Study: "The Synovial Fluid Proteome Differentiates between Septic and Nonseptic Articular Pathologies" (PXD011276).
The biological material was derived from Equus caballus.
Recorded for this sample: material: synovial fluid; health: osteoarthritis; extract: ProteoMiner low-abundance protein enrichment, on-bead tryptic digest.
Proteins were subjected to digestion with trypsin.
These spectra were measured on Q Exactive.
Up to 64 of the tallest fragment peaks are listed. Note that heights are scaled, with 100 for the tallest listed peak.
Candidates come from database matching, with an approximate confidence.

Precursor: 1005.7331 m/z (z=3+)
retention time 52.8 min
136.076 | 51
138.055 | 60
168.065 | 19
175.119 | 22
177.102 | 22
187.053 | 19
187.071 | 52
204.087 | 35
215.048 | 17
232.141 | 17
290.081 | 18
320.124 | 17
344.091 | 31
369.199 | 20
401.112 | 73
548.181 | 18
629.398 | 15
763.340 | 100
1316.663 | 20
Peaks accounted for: {"y6": 763.340, "b4": 401.112, "int. EG": 187.071, "b3": 344.091, "y1": 175.119, "y3": 369.199, "a2": 187.053, "int. C(+57.02)E": 290.081, "b5": 548.181, "y2": 232.141, "b2": 215.048}
Best hit: C(+39.99)AEGFEGTLC(+57.02)ELNVDDC(+57.02)SPDPC(+57.02)HHGR [low]
Observed mass: 3014.177 Da